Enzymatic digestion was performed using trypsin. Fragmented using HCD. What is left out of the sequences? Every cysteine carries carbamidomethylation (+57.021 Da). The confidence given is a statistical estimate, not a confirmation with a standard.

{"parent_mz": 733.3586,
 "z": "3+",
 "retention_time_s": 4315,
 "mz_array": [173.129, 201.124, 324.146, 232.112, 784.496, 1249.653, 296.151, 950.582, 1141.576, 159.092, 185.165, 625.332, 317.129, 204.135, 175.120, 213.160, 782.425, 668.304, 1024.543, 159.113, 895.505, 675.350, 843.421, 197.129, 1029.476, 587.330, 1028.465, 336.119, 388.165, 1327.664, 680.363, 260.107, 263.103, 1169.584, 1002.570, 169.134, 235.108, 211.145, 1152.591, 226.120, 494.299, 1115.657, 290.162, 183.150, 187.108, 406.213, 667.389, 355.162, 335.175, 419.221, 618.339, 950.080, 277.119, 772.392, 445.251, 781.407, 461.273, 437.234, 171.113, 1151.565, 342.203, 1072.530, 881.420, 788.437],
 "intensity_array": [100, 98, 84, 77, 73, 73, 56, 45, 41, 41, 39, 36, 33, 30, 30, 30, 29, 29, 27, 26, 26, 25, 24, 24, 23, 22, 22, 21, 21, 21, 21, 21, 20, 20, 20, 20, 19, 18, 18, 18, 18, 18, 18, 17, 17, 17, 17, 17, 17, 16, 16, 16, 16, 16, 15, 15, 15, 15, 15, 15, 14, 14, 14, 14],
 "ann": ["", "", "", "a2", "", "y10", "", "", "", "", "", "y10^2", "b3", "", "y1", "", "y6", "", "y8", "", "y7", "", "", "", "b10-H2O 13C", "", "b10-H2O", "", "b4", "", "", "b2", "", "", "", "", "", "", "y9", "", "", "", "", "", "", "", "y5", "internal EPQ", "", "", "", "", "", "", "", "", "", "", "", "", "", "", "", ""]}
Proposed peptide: CVGAIGDFEPQELDELLHR (prob. 0.99)
Mods: only the fixed ones | Monoisotopic mass: 2197.0474 Da | Share of listed intensity explained: 26% | Bond coverage: 10 of 18 | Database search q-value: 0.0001 | Residues whose order the peaks leave open: C1-V2, I5-E9, E15-H18